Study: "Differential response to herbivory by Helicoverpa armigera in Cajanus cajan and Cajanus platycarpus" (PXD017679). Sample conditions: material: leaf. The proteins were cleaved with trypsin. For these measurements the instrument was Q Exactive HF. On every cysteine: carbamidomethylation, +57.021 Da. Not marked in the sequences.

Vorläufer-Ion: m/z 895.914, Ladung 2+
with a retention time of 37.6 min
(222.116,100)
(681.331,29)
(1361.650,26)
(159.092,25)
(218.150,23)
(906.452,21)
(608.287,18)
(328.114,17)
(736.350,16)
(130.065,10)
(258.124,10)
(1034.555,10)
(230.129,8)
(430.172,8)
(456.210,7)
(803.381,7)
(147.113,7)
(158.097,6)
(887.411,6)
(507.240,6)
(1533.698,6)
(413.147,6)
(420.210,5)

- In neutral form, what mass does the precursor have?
  Evaluating 2 × (m/z − 1.00728) gives 1789.813 Da.

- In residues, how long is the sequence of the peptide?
  17 amino acid residues.

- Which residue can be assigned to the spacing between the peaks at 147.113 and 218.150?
  A gap of 71.037 fits alanine (A), residue mass 71.037.

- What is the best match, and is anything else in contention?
  1. WAGDPDDKGIQTSSDAK, firm

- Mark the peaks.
  147.113 -> y1 | 159.092 -> imm. W | 218.150 -> y2 | 230.129 -> a2 | 258.124 -> b2 | 328.114 -> int(DPD) | 420.210 -> y4 | 430.172 -> b4 | 456.210 -> int(PDDK) | 507.240 -> y5 | 608.287 -> y6 | 681.331 -> y13++ | 736.350 -> y7 | 906.452 -> y9 | 1034.555 -> y10 | 1361.650 -> y13 | 1533.698 -> y15

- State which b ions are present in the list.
  b2 and b4.

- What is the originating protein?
  Calreticulin (KK1_018777, A0A151TAW8), residues 65 to 81.